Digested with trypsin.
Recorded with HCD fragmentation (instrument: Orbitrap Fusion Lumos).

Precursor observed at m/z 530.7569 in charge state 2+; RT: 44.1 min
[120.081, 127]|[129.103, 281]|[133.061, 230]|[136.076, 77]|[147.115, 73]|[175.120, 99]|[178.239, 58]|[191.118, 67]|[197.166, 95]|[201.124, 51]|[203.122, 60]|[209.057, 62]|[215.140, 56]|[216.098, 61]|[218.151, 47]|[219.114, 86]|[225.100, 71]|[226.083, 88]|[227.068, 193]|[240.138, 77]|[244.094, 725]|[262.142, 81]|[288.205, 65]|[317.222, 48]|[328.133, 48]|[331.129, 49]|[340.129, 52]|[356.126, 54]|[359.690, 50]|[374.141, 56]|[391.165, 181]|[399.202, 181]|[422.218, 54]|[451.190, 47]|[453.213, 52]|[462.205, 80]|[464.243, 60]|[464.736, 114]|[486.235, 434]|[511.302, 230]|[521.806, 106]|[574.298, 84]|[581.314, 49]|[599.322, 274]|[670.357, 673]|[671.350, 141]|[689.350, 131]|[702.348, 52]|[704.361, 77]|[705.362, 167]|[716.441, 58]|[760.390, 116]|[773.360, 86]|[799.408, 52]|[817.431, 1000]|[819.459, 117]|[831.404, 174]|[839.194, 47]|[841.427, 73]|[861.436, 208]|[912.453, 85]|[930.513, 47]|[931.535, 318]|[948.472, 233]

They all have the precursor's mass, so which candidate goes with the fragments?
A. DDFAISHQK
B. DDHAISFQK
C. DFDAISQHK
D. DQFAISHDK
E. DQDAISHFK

D fits best.

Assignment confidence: 99%
Fragment matches: 147.115 -> y1 | 262.142 -> y2 | 399.202 -> y3 | 486.235 -> y4 | 599.322 -> y5 | 670.357 -> y6 | 817.431 -> y7 | 244.094 -> b2 | 391.165 -> b3 | 462.205 -> b4 | 129.103 -> y1-H2O | 581.314 -> y5-H2O | 799.408 -> y7-H2O | 464.243 -> y8-H2O²⁺ | 464.736 -> y8-NH3²⁺ | 226.083 -> b2-H2O | 227.068 -> b2-NH3 | 374.141 -> b3-NH3 | 216.098 -> a2 | 191.118 -> int FA-CO | 201.124 -> int IS | 219.114 -> int FA | 225.100 -> int SH | 340.129 -> int SHD | 453.213 -> int ISHD | 120.081 -> immonium F